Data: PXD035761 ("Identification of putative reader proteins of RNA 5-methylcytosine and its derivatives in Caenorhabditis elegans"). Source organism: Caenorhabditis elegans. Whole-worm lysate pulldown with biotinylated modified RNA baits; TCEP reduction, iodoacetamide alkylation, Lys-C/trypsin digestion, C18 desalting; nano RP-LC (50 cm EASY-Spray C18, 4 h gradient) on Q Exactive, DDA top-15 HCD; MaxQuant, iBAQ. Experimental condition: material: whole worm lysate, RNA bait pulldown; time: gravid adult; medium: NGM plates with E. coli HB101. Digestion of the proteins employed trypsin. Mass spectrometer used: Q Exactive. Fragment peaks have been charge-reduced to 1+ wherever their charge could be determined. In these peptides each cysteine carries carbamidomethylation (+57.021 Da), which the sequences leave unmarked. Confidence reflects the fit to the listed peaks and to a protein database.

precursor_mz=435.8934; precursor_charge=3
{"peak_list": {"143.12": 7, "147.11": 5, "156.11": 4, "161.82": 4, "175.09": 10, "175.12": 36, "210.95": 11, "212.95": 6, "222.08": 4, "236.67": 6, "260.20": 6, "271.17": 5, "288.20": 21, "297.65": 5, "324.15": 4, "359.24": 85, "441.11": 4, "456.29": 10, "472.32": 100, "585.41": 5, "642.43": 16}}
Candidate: AMCTEAGLLALR
ID confidence: 0.99
Elemental formula: C54H96N16O17S2
Monoisotopic mass: 1304.6581 Da
Precursor error: +0.2 ppm
Explained intensity: 81%
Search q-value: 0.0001
Source protein: Probable 26S proteasome regulatory subunit 4 (rpt-2, O16368)
Position in protein: 400-411
Residues the ladder does not order: A1-A6
Ion assignments: 175.09 a2, 175.12 y1, 236.67 y4++, 271.17 y2-NH3, 288.20 y2, 359.24 y3, 472.32 y4, 585.41 y5, 642.43 y6